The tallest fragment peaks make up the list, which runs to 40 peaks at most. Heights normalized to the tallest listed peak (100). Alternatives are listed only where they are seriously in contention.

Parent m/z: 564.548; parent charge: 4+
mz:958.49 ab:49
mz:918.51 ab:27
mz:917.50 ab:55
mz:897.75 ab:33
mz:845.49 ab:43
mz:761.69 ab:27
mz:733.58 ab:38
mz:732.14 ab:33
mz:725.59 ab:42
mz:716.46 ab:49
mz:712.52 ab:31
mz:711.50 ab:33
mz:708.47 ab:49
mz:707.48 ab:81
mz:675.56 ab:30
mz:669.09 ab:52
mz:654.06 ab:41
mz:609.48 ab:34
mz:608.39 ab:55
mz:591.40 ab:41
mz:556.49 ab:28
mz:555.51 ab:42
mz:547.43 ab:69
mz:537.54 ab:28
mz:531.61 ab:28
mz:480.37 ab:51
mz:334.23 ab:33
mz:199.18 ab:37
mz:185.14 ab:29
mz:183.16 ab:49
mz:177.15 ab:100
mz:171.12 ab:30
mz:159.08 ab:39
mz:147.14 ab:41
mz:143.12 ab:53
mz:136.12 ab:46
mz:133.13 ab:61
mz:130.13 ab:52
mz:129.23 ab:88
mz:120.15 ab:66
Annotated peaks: imm F (120.15), y1-H2O (129.23), y1 (147.14), a1 (177.15), b2 (334.23), y4 (480.37), b9 2+ (547.43), y5 (608.39), b11 2+ (669.09), y6 (707.48), b12 2+ (725.59), y13 2+ (732.14), y16 2+ (897.75)
Candidate sequences:
- [Carbamidomethyl]-FEKPFSNEGKDLVVQFSVK [medium, 70%]
- other [very low, 30%]

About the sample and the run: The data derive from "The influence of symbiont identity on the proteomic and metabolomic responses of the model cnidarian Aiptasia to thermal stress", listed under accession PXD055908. This one is from Exaiptasia diaphana. Experimental condition: material: host tissue fraction (symbionts removed). Proteins were digested with trypsin. Peptides were fragmented with HCD and the spectra were recorded on Orbitrap Fusion Lumos. Fragments were measured at unit resolution, so match them within 0.5 m/z.